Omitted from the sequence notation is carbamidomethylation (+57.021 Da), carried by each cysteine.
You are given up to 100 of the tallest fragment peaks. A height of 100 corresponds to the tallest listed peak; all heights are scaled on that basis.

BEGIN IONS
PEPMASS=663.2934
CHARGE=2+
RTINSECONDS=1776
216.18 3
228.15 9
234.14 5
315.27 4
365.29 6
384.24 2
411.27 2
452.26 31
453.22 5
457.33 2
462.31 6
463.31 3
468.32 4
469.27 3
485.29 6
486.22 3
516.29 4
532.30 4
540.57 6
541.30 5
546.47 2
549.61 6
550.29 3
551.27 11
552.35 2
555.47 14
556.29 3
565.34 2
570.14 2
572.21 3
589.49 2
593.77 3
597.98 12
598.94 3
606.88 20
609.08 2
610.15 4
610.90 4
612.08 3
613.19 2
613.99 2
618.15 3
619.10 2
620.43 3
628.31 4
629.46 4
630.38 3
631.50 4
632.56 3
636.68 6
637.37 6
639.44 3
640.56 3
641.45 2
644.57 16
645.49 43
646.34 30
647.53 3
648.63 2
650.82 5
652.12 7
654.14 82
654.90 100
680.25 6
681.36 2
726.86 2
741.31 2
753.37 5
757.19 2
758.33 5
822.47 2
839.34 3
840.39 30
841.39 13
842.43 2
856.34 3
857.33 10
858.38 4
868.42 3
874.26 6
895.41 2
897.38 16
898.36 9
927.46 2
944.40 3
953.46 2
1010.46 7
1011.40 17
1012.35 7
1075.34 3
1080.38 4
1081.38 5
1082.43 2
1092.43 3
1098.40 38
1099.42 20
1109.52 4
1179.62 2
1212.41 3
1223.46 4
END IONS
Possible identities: {"INSNGCEVSMSK": 0.99}
Modified residues: only the fixed ones
Molecular formula: C51H88N16O21S2
Backbone bonds with an ion: 11 of 11
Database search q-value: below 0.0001
Residues the ladder does not order: none
Ion assignments: 228.15 -> b2, 234.14 -> y2, 315.27 -> b3, 365.29 -> y3, 411.27 -> b4-H2O, 452.26 -> y4, 453.22 -> y4 isotope, 551.27 -> y5, 552.35 -> y5 isotope, 597.98 -> y11-H2O 2+, 606.88 -> y11 2+, 628.31 -> b6-H2O, 654.14 -> parent-H2O 2+, 680.25 -> y6, 681.36 -> y6 isotope, 757.19 -> b7-H2O, 758.33 -> b7-NH3, 840.39 -> y7, 841.39 -> y7 isotope, 856.34 -> b8-H2O, 857.33 -> b8-NH3, 858.38 -> b8-NH3 isotope, 897.38 -> y8, 898.36 -> y8 isotope, 944.40 -> b9-NH3, 1011.40 -> y9, 1012.35 -> y9 isotope, 1081.38 -> y10-NH3, 1082.43 -> y10-NH3 isotope, 1092.43 -> b10, 1098.40 -> y10, 1099.42 -> y10 isotope, 1179.62 -> b11, 1212.41 -> y11

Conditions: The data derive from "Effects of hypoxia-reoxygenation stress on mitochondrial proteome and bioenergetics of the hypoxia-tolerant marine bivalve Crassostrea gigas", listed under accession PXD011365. Source organism: Magallana gigas. The sample: material: gill mitochondria; extract: phosphoprotein-enriched mitochondrial proteins. Enzyme: trypsin. Fragmentation used: CID. Expect fragment mass errors of up to 0.5 m/z.